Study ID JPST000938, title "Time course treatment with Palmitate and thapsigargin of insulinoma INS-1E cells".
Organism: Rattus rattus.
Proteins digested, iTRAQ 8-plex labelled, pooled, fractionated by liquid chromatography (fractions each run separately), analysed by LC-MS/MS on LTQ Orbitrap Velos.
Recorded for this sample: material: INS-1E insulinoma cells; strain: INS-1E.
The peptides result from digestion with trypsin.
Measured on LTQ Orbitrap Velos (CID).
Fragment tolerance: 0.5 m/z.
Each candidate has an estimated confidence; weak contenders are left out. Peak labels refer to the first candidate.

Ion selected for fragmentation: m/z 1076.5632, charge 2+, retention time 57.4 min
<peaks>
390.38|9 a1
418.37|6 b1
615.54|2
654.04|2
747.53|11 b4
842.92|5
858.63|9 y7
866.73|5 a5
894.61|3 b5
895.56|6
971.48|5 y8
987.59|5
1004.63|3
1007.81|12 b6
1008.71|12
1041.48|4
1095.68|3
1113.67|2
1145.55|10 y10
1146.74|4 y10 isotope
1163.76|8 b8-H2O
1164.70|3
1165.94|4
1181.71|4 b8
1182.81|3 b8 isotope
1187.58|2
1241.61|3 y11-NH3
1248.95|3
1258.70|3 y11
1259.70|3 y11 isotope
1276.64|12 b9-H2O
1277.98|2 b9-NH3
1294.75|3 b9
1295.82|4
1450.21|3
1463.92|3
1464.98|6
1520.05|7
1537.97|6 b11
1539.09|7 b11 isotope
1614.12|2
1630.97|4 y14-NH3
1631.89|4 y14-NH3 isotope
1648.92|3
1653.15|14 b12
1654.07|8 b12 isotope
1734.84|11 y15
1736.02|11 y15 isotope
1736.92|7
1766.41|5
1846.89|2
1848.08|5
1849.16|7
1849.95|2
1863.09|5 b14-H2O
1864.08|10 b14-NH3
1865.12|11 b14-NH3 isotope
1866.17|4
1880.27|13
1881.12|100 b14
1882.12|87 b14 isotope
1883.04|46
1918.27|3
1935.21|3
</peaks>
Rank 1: [+304.2054]-ISQNFLSSINEDIDPR (99%)
Modified residues: an iTRAQ 8-plex tag on the N-terminus
Chemical formula: C86[13C]7H150N25[15N]O32
Monoisotopic mass: 2151.1115 Da
Backbone bonds with an ion: 9 of 15
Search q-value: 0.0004
Source protein: Active breakpoint cluster region-related protein (Abr, A0A0G2JTR4)